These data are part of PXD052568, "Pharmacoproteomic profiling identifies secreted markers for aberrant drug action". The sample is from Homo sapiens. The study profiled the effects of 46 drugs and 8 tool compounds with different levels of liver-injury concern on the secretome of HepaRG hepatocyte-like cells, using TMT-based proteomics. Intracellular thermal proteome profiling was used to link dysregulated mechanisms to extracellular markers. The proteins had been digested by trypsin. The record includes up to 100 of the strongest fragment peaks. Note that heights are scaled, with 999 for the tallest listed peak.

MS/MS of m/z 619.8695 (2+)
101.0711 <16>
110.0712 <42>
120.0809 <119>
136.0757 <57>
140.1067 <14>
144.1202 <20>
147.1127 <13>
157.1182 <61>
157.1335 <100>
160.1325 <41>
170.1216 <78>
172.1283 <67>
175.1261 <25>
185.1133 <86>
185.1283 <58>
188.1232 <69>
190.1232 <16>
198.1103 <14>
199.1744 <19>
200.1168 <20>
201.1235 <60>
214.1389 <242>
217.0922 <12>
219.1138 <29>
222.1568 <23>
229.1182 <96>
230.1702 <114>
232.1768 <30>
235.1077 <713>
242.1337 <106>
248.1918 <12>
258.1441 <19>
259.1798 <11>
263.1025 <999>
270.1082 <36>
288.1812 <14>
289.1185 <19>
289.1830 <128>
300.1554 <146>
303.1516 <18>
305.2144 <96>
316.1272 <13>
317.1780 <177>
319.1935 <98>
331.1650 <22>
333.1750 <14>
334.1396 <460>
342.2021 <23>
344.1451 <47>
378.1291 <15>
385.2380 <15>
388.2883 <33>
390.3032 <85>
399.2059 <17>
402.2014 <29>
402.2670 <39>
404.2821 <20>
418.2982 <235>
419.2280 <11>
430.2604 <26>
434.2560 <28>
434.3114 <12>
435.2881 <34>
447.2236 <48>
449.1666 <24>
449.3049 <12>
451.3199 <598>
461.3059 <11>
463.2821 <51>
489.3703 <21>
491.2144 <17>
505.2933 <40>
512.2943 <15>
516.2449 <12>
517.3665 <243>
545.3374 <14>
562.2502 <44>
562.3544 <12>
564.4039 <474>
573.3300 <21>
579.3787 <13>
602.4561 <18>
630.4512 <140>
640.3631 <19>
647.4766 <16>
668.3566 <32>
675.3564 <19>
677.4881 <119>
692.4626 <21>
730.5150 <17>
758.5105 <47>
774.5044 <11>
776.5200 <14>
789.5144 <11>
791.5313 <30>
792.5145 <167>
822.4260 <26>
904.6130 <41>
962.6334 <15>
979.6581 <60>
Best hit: DFAIDIIK(tmtpro) - 99%
Modified residues: a TMTpro tag on K8
Monoisotopic mass: 1237.7243 Da
Mass error: +0.1 ppm
Backbone bonds with an ion: 7 of 7
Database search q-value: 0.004
From protein: Inorganic pyrophosphatase (PPA1, Q15181)
Location: 214-221
Protein's organism: Homo sapiens
Observed mass: 1237.724 Da
Order taken from the database: none
Annotation: 263.1025 = b2, 235.1077 = a2, 451.3199 = y1, 564.4039 = y2, 334.1396 = b3, 792.5145 = y4, 300.1554 = internal AID, 677.4881 = y3, 120.0809 = F immonium, 157.1335 = internal AI-CO, 305.2144 = whole tag, 229.1182 = internal ID, 201.1235 = internal ID-CO, 185.1283 = internal AI, 447.2236 = b4, 562.2502 = b5, 219.1138 = internal FA, 342.2021 = internal IDI, 316.1272 = b3-H2O, 562.3544 = y7²⁺, 419.2280 = a4, 774.5044 = y4-H2O